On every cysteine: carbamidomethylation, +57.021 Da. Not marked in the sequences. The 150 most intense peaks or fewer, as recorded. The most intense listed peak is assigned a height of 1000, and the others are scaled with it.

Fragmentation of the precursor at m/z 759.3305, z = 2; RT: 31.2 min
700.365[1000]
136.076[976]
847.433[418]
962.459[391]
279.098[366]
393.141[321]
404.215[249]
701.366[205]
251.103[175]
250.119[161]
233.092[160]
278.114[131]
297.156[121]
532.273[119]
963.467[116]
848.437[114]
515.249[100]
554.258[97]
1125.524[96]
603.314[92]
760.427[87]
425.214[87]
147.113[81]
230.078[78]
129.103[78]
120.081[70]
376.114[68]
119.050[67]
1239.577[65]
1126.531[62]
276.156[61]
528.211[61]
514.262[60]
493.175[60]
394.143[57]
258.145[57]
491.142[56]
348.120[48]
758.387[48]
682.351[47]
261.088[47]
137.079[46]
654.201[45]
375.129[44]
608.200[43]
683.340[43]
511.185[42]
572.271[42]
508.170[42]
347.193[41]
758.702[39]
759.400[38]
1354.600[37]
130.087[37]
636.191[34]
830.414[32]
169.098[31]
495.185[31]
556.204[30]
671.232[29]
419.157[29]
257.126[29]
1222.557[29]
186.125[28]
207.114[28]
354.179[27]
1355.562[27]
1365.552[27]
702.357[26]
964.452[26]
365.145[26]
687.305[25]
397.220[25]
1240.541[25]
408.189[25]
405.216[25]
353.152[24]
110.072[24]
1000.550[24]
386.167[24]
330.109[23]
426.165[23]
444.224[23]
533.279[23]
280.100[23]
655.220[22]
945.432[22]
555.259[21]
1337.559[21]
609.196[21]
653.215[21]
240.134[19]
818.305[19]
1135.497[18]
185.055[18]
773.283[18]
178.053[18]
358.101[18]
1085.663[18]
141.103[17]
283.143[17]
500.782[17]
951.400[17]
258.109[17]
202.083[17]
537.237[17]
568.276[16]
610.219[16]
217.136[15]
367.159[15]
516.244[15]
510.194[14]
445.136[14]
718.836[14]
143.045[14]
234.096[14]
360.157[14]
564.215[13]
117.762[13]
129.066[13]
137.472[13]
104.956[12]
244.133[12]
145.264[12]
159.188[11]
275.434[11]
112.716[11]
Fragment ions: 147.113 = y1, 276.156 = y2, 347.193 = y3, 404.215 = y4, 532.273 = y5, 603.314 = y6, 700.365 = y7, 847.433 = y8, 962.459 = y9, 1125.524 = y10, 1239.577 = y11, 1354.600 = y12, 279.098 = b2, 393.141 = b3, 556.204 = b4, 671.232 = b5, 818.305 = b6, 129.103 = y1-18, 130.087 = y1-17, 258.145 = y2-18, 514.262 = y5-18, 515.249 = y5-17, 682.351 = y7-18, 683.340 = y7-17, 945.432 = y9-17, 554.258 = y10-18^2, 1337.559 = y12-17, 261.088 = b2-18, 375.129 = b3-18, 376.114 = b3-17, 653.215 = b5-18, 654.201 = b5-17, 251.103 = a2, 365.145 = a3, 528.211 = a4, 129.066 = internal GA, 141.103 = internal PA-28, 169.098 = internal PA, 202.083 = internal DN-28, 230.078 = internal DN, 250.119 = internal NY-28, 257.126 = internal AQG, 258.109 = internal GAE, 278.114 = internal NY, 297.156 = internal PAQ, 354.179 = internal PAQG, 360.157 = internal DFP, 386.167 = internal QGAE, 425.214 = internal PAQGA, 426.165 = internal YDF, 444.224 = internal FPAQ, 508.170 = internal DNYD, 120.081 = imm F, 136.076 = imm Y, 137.079 = imm Y iso1, 280.100 = b2 iso1, 394.143 = b3 iso1, 405.216 = y4 iso1, 533.279 = y5 iso1, 701.366 = y7 iso1, 848.437 = y8 iso1, 963.467 = y9 iso1, 1126.531 = y10 iso1
Best hit: YDNYDFPAQGAEK
How sure: 0.99
Other possibilities: -
Molecular formula: C68H92N16O24
Theoretical neutral mass: 1516.6470 Da
Bonds covered: 12 of 12
Organism: Gibberella zeae
Neutral mass: 1516.646 Da
Order not fixed by the main ion series: none

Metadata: Taxonomy: Fusarium graminearum. The study characterises heat shock-induced stress granule-like structures in the wheat pathogen Fusarium graminearum, using purification followed by RNA-seq and proteomics. Proteins in the stress granule-enriched fraction were compared with whole-cell lysate under heat shock to find putative stress granule components, such as the mRNA export factor FgYra1. Recorded for this sample: extract: stress granule-enriched fraction. Enzymatic digestion was performed using trypsin. The data come from Q Exactive.